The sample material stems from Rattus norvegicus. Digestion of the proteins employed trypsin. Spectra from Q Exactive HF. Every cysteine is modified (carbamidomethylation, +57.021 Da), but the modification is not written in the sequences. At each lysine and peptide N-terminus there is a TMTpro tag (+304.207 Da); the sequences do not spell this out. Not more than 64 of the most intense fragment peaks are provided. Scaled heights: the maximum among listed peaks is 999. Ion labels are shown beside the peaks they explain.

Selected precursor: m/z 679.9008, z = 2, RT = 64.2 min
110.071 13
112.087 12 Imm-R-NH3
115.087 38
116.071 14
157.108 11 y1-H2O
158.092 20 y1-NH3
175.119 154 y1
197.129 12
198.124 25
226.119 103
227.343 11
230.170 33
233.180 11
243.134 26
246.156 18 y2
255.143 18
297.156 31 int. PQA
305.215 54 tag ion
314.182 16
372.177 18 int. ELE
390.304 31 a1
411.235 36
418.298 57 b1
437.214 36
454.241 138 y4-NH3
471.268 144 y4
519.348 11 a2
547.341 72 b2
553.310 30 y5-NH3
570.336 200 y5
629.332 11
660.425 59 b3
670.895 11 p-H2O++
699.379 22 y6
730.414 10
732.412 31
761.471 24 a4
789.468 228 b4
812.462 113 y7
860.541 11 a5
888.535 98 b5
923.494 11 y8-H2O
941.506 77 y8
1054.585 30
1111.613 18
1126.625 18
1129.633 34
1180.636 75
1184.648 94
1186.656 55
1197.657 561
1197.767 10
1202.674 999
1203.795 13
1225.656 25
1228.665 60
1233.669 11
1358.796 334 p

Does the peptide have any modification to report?
No modifications to list.

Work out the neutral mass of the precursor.
1357.787 Da = 2 × (m/z − 1.00728).

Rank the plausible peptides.
LELEVPQAR, 99%

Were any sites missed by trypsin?
There are none.